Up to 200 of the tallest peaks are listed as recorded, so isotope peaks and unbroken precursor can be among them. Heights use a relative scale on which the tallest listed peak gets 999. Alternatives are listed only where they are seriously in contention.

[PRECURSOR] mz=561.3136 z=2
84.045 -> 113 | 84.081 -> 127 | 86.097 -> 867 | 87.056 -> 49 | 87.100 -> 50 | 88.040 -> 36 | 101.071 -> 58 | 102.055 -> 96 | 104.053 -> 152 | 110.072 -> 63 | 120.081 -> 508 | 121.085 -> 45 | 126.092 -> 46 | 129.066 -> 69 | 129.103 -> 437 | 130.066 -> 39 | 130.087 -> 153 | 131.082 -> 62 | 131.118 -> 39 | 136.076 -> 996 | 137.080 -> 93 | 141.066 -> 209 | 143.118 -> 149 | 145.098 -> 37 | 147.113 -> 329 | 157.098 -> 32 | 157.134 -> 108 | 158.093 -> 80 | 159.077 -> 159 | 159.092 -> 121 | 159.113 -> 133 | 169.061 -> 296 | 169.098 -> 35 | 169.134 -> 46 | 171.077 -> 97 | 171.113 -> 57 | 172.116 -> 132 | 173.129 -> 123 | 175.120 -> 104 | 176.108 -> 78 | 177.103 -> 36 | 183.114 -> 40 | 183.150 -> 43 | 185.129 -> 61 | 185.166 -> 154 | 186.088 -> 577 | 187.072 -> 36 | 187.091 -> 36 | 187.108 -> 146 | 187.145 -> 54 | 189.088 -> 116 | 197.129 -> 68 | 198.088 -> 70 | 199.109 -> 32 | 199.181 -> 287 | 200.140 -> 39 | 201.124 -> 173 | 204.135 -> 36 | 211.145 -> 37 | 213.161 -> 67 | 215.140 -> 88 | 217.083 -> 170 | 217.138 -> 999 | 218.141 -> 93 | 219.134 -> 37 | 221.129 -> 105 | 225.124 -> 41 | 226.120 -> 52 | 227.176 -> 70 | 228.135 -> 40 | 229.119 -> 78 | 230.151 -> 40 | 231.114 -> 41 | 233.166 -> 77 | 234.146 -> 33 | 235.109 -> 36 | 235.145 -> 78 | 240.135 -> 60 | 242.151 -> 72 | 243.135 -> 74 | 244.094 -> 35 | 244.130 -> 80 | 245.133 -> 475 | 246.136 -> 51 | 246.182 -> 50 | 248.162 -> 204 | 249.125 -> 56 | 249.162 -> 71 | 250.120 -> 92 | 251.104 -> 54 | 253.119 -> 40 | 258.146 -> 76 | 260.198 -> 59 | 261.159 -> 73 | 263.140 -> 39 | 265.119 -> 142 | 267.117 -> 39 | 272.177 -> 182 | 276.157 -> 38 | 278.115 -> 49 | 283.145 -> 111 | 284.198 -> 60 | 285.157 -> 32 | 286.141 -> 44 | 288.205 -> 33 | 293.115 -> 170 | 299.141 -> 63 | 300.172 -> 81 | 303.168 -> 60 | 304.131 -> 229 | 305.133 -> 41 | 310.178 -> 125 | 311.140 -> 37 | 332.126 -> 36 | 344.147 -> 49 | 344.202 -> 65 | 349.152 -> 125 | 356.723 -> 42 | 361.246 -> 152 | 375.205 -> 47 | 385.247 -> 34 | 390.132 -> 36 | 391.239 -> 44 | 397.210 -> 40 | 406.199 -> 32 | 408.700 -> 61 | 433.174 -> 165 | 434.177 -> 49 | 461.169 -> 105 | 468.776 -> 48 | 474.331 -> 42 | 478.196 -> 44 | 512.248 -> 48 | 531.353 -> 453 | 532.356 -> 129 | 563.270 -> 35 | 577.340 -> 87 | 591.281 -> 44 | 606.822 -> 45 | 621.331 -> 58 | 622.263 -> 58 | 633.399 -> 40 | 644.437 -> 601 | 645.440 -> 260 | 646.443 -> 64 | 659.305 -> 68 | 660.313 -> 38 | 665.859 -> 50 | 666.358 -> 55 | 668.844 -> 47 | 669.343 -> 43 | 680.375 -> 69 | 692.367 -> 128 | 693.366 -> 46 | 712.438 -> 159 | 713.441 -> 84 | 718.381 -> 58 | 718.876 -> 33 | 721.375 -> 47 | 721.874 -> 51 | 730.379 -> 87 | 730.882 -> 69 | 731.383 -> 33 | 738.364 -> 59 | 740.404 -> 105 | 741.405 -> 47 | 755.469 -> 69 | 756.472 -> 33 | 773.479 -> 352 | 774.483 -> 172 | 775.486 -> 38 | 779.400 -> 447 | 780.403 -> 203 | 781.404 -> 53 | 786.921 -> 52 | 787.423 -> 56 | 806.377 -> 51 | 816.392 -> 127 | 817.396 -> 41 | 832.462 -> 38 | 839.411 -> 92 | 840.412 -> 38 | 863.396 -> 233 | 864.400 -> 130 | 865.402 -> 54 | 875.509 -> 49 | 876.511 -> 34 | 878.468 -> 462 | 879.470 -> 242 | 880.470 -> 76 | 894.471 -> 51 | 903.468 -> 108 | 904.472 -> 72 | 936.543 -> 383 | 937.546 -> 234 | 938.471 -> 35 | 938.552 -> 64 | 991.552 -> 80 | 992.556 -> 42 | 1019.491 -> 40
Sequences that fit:
1. ANYELGLLTK (very strong)
Modifications: none; Bonds covered: 8 of 9; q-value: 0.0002; Neutral mass: 1120.613 Da
Peak annotations:
- 84.045: E-H2O immonium
- 84.081: K-NH3 immonium
- 86.097: L/I immonium
- 87.056: N immonium
- 87.100: L/I immonium M+1
- 102.055: E immonium
- 129.103: y1-H2O
- 130.087: y1-NH3
- 136.076: Y immonium
- 137.080: Y immonium M+1
- 147.113: y1
- 158.093: a2
- 169.061: b2-NH3
- 186.088: b2
- 187.091: b2 M+1
- 230.151: y2-H2O
- 248.162: y2
- 284.198: internal-LGL
- 332.126: b3-NH3
- 349.152: b3
- 361.246: y3
- 385.247: internal-GLLT
- 406.199: internal-YEL
- 461.169: b4-NH3
- 468.776: y8++
- 474.331: y4
- 478.196: b4
- 531.353: y5
- 532.356: y5 M+1
- 591.281: b5
- 644.437: y6
- 645.440: y6 M+1
- 646.443: y6 M+2
- 755.469: y7-H2O
- 756.472: y7-H2O M+1
- 773.479: y7
- 774.483: y7 M+1
- 775.486: y7 M+2
- 936.543: y8
- 937.546: y8 M+1
- 938.552: y8 M+2

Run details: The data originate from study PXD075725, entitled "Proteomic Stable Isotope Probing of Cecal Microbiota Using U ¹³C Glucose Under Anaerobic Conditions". Proteins extracted from anaerobic cultures, FASP trypsin digestion (30 kDa filters), desalted; 1 µg peptides on XSelect CSH C18 nanoLC, 90 min gradient, Orbitrap Fusion DDA, HCD MS2 at 30,000 resolution, 5 m/z isolation window. Conditions of this sample: organism: mouse cecal microbiota; treatment: 100% U-13C glucose labelling; medium: deoxygenated M9 medium with 0.3 g/L sodium thioglycolate; setting: anaerobic incubation. Peptides were generated by digestion with trypsin. The peptide ions were fragmented by HCD; the mass spectrometer was Orbitrap Fusion Lumos.